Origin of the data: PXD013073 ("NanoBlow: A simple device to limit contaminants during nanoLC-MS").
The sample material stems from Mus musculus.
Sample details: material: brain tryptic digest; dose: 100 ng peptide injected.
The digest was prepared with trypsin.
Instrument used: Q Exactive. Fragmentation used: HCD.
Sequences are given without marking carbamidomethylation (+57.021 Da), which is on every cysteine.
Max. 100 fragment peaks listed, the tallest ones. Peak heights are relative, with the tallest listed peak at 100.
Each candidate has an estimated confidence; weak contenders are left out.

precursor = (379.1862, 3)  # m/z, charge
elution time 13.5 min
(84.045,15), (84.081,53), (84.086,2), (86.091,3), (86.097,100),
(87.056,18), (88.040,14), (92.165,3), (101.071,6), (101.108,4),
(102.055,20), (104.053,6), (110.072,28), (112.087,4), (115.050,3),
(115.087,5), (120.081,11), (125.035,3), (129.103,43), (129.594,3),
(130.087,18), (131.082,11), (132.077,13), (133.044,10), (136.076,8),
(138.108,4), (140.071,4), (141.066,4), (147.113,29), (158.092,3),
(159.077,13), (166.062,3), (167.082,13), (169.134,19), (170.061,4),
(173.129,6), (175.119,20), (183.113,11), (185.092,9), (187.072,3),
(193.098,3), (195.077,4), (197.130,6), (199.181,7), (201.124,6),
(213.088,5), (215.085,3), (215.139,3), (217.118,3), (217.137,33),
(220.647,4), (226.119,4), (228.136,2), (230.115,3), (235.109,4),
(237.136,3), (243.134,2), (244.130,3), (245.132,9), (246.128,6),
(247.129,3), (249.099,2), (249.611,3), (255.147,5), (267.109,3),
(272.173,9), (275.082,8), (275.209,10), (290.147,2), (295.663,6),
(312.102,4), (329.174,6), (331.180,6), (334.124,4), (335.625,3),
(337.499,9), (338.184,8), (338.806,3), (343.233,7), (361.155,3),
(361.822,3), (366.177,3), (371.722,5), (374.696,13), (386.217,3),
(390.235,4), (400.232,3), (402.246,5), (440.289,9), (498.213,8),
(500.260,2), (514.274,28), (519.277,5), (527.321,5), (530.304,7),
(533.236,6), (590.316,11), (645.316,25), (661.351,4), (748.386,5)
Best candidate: NCLSAAEDKK (very high)
Intensity explained: 44%
Protein: Core histone macro-H2A.2 (Macroh2a2, Q8CCK0)
Organism: Mus musculus
Fragment ions: Imm-L/I at 86.097 | Imm-K-NH3 at 84.081 | y(1)-H2O at 129.103 | y(1) at 147.113 | Imm-E at 102.055 | y(1)-NH3 at 130.087 | a(1) at 87.056 | Imm-E-H2O at 84.045 | Imm-D at 88.040 | y(7)++ at 374.696 | y(5) at 590.316 | y(2) at 275.209 | Imm-C(cam) at 133.044 | b(2) at 275.082 | y(6)++ at 331.180 | y(5)++ at 295.663 | y(4) at 519.277 | y(7) at 748.386 | y(3) at 390.235 | Imm-K at 101.108 | y(6) at 661.351 | y(2)++ at 138.108 | y(2)-NH3++ at 129.594 | int SAA at 230.115 | int CLS at 361.155